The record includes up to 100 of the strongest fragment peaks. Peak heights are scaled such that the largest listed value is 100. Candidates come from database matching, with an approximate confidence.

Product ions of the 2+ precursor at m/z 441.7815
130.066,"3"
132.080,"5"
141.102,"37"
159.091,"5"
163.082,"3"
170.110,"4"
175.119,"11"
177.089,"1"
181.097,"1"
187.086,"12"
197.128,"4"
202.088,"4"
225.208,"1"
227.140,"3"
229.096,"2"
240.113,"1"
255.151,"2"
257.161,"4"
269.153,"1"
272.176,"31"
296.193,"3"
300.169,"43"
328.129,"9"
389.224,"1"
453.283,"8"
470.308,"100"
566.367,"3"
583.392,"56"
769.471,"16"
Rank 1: LWIPVVR
Posterior probability: 98%
Other candidates: -
Formula: C44H71N11O8
Error: -0.3 ppm
Share of listed intensity explained: 75%
Bonds covered: 4 of 6
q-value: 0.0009
Measured neutral mass: 881.548 Da
What each peak is: 470.308 y4, 583.392 y5, 300.169 b2, 272.176 a2, 769.471 y6, 175.119 y1, 453.283 y4-17, 159.091 imm(W), 257.161 y2-17, 197.128 int(PV), 566.367 y5-17

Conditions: For digestion, trypsin was used.